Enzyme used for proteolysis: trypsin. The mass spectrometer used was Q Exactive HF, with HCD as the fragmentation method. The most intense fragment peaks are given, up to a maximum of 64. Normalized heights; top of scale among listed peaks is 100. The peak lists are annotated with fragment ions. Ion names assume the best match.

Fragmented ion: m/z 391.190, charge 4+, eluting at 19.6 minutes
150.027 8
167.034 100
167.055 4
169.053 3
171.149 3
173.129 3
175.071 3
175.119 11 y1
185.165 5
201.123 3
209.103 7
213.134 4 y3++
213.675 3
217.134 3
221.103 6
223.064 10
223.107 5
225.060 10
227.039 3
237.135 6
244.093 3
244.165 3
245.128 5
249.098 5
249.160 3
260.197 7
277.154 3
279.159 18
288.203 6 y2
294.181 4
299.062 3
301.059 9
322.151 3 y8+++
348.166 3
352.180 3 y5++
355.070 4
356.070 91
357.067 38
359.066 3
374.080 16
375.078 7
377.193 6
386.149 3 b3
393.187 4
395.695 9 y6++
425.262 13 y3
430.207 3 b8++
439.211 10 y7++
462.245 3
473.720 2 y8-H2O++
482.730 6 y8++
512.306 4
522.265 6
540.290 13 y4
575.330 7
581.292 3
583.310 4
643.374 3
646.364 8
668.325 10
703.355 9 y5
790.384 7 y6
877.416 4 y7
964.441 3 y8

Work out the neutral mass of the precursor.
By the relation M = (m/z − 1.00728) × 4, M is 1560.731 Da.

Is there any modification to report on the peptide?
Yes. Mods: oxidation on M1.

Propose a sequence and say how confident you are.
M(ox)THVLSSSYDHLR, 99%

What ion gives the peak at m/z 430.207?
The peak at m/z 430.207 is assigned to b8++, which represents the first 8 residues (MTHVLSSS), charge 2+.

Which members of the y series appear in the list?
y1, y2, y3, y4, y5, y6, y7 and y8.

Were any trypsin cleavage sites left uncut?
No missed sites.